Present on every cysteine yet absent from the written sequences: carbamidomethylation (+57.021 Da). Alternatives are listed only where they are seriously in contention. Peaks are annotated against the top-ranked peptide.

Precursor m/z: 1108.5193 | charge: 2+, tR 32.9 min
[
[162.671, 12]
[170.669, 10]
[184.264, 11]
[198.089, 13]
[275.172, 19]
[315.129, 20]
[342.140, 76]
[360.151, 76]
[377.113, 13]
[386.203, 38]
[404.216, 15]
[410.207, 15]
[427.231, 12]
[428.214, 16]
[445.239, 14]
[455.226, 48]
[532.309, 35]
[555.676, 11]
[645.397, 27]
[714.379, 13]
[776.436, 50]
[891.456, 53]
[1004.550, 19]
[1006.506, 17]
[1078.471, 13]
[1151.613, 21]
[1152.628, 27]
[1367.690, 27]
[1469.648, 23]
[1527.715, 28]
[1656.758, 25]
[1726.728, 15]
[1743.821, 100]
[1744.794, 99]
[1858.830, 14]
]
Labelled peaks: [(275.172, "y2"), (404.216, "y3"), (532.309, "y4"), (645.397, "y5"), (776.436, "y6"), (891.456, "y7"), (1004.550, "y8"), (1151.613, "y9"), (1367.690, "y11"), (1527.715, "y12"), (1656.758, "y13"), (1743.821, "y14"), (360.151, "b4"), (386.203, "y3-H2O"), (342.140, "b4-H2O"), (455.226, "b5-H2O"), (377.113, "SEC internal")]
Hits:
- GSNTISECSEFIDMLKEQK (almost certain, 99%)
Precursor mass error: +4.7 ppm; Matched intensity: 65%; Observed mass: 2215.024 Da; Order not fixed by the main ion series: G1-T4, S9-E10, Q18-K19

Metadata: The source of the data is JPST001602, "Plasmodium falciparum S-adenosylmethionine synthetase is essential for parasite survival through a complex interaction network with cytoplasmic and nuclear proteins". The proteins had been digested by trypsin. The peptide ions were fragmented by HCD.